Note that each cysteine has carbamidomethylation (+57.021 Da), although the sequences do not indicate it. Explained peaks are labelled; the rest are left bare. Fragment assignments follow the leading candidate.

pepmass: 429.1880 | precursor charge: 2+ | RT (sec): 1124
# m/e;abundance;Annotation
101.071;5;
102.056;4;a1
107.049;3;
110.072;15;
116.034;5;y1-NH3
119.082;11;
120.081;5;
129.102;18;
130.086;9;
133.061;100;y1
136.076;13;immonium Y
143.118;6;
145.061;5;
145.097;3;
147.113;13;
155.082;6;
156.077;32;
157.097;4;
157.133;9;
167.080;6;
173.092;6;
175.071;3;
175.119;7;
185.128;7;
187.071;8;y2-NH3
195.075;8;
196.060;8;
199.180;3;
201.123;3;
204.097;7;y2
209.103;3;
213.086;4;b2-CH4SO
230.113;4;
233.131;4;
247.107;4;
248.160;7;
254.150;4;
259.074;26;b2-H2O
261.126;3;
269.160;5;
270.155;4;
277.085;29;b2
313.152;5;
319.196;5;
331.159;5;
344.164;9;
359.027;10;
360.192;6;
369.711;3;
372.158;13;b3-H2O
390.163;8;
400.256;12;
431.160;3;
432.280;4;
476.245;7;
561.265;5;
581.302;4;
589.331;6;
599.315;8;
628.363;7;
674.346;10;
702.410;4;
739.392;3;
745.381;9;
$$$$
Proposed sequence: EM(ox)IYTAN
Match confidence: 98%
Competing matches: -
Monoisotopic mass: 856.3637 Da | Precursor error: -2.6 ppm | Intensity explained: 36% | Bond coverage: 3 of 6 | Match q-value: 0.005

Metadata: The digest was prepared with trypsin. Setup: Q Exactive HF, HCD.